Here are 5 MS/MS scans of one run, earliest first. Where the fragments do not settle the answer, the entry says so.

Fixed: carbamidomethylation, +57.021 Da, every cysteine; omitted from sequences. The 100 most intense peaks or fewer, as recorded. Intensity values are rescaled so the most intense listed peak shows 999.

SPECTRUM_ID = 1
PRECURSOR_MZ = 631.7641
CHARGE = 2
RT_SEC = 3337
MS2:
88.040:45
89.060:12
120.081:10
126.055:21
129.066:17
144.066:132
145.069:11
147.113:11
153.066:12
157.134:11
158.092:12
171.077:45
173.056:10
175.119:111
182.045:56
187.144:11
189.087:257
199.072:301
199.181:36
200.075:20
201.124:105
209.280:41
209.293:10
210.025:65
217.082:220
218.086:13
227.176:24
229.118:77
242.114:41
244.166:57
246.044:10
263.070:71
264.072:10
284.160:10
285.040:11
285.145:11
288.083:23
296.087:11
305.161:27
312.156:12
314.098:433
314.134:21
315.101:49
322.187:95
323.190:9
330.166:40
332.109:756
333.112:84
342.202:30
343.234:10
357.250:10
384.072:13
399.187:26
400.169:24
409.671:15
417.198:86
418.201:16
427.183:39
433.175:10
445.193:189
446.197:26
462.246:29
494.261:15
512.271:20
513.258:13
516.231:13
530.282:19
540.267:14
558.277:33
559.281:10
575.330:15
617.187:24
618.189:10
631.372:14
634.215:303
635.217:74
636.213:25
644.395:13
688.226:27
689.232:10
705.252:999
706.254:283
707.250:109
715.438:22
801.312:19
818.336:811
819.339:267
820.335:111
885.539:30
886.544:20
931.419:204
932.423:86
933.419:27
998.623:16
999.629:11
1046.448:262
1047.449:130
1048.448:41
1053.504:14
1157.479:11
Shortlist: no reliable match
Several fragments fit a peptide of similar m/z: DM[Oxidation]LGLASSLLPK, 2+, precursor 630.85. Ions: y1 = 147.113, y2 = 244.166, b2 = 263.070, y3 = 357.250, b4 = 433.175, y6 = 644.395, y7 = 715.438, y9 = 885.539, y10 = 998.623

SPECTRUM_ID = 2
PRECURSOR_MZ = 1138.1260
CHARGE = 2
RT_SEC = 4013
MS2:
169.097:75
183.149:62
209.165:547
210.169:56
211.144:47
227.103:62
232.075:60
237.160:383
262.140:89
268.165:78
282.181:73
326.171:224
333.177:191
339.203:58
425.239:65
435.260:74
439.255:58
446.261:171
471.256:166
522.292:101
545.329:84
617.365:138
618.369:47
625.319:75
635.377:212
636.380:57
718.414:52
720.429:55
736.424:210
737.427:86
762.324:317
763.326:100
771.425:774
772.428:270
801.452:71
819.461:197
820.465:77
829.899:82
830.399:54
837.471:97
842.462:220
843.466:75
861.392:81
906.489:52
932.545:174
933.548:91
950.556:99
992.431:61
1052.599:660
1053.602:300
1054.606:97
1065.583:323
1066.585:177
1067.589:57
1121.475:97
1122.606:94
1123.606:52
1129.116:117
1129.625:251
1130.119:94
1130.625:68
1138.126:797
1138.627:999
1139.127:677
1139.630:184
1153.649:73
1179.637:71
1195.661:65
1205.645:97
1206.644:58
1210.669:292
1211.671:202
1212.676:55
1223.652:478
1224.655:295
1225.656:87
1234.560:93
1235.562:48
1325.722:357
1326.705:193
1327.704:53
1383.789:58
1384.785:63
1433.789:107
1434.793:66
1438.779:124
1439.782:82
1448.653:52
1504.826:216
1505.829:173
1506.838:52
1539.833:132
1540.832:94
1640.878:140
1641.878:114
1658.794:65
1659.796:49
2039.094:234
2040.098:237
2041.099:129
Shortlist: unknown

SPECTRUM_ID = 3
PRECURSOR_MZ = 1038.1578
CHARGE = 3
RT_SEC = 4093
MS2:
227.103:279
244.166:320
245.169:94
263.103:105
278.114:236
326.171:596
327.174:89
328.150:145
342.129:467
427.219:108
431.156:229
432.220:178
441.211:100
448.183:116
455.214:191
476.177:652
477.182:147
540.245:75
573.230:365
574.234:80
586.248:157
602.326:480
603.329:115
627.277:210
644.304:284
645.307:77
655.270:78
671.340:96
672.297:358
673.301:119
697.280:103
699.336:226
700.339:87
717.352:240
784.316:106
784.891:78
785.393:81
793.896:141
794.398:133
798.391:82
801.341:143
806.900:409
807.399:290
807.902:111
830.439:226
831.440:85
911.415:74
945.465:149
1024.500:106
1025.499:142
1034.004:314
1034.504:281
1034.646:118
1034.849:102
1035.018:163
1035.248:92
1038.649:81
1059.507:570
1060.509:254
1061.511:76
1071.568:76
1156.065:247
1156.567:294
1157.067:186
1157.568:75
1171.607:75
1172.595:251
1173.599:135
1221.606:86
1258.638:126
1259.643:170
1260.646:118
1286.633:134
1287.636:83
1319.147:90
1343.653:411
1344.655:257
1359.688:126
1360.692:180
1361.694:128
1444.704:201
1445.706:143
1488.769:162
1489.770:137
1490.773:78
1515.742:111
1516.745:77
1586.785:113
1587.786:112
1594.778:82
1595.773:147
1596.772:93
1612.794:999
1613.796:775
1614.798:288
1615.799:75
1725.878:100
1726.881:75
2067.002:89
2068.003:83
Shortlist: none found

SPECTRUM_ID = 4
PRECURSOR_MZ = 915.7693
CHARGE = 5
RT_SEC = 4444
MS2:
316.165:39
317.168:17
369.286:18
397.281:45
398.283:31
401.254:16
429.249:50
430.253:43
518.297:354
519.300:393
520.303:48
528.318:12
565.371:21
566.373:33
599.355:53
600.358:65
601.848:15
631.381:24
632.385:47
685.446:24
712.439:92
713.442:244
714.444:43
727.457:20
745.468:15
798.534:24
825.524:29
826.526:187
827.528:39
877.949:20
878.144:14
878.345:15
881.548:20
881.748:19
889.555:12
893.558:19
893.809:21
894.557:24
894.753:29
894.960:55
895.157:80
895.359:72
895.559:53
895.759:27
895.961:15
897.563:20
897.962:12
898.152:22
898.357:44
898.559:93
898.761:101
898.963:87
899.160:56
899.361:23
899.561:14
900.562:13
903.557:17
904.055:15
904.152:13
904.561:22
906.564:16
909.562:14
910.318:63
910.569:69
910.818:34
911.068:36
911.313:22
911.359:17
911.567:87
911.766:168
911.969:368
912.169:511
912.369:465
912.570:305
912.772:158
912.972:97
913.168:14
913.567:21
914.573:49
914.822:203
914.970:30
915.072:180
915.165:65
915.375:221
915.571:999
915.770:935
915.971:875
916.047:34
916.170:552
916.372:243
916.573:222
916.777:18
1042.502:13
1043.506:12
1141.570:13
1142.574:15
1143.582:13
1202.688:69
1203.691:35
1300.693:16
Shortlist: unknown

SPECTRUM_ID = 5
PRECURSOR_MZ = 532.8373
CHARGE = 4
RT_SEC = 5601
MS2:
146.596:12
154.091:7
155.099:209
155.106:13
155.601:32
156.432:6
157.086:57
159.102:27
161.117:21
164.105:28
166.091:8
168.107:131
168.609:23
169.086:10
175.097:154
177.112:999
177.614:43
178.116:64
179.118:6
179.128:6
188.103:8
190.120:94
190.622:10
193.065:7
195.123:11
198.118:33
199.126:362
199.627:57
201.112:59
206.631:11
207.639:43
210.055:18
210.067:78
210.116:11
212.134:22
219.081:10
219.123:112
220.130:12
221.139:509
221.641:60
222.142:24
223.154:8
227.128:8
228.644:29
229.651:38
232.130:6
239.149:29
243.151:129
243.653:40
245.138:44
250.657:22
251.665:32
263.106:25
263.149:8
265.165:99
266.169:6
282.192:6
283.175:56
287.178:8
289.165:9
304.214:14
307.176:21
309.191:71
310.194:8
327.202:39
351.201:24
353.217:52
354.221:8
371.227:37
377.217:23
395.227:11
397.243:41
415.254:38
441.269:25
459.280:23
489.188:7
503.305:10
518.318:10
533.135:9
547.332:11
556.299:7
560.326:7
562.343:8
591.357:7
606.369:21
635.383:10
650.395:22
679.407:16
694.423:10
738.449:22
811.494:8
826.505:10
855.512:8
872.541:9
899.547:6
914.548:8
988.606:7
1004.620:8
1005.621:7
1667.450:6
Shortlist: none found

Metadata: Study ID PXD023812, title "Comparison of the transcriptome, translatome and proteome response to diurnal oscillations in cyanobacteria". Species of origin: Synechocystis sp. PCC 6803 substr. GT-I. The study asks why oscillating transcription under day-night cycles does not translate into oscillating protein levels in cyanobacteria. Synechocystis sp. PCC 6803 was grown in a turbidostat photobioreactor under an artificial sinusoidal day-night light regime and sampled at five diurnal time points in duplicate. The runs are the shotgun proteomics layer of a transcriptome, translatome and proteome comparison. Experimental condition: strain: PCC 6803 substrain GT-I; material: cells; medium: BG-11; setting: turbidostat photobioreactor, artificial day-night light regime, 7% CO2. Digestion of the proteins employed trypsin. The instrument was Q Exactive HF, and the fragmentation method was HCD.